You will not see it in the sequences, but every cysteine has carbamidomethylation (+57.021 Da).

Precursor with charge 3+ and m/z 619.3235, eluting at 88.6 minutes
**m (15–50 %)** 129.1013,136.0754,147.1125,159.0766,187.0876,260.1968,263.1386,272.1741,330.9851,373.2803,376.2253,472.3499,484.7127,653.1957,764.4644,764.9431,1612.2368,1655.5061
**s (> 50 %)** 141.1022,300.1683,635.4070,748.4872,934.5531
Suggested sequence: LWMTSDSTGEIYVLLK
How sure: 99%
Modifications: none
Elemental formula: C85H134N18O26S
Monoisotopic mass: 1854.9437 Da
Intensity explained: 71%
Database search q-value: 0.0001
From protein: Pyrroloquinoline quinone-dependent pyranose dehydrogenase beta-propeller domain-containing protein (SMACR_09305, A0A8S8ZWW0)
Position in protein: 421-436
Organism: Sordaria macrospora
Peak labels: 129.1013 y1-H2O+; 136.0754 imm(Y); 147.1125 y1+; 159.0766 int. TG; 260.1968 y2+; 263.1386 int. YV; 272.1741 a2+; 300.1683 b2+; 373.2803 y3+; 472.3499 y4+; 635.4070 y5+; 748.4872 y6+; 934.5531 y8+

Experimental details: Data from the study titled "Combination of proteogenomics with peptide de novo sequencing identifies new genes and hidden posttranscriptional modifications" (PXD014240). Biological source: Sordaria macrospora. Conditions of this sample: strain: R19027 (wild type); genotype: wild type; genome: PRJNA391581; material: mycelium; time: 7 days; medium: BMM liquid medium; method: trypsin digestion, pH 8. Proteins were digested with trypsin.